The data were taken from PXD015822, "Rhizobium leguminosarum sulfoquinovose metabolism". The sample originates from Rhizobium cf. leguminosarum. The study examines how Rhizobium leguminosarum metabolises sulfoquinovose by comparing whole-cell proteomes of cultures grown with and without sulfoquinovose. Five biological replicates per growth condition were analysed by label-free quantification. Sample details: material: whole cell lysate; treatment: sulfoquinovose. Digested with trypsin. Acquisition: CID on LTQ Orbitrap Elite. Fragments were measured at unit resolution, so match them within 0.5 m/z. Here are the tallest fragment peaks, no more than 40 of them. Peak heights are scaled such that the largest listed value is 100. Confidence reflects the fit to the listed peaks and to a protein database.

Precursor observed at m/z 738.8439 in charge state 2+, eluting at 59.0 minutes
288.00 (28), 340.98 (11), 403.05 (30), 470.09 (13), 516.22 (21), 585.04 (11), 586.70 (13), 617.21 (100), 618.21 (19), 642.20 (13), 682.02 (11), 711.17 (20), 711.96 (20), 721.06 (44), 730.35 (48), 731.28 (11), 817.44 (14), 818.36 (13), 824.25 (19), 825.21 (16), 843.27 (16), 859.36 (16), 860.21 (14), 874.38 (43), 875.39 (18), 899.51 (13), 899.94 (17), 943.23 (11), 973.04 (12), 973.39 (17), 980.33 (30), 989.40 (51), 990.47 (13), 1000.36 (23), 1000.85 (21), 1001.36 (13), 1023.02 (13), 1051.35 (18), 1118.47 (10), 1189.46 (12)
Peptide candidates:
#1 EDNEDGSITLDLR (prob. 99%)
Modifications: none; Elemental formula: C59H97N17O27; Explained intensity: 56%; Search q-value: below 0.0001; Precursor neutral mass: 1475.673 Da
Fragment assignments: {"y2": 288.00, "b3-H2O": 340.98, "y3": 403.05, "b4-H2O": 470.09, "y4": 516.22, "b5-H2O": 585.04, "y5": 617.21, "y5 M+1": 618.21, "y6": 730.35, "y6 M+1": 731.28, "y7": 817.44, "b8-NH3": 843.27, "y8": 874.38, "y8 M+1": 875.39, "b9-H2O": 943.23, "y9": 989.40, "y9 M+1": 990.47, "y10": 1118.47, "b11": 1189.46}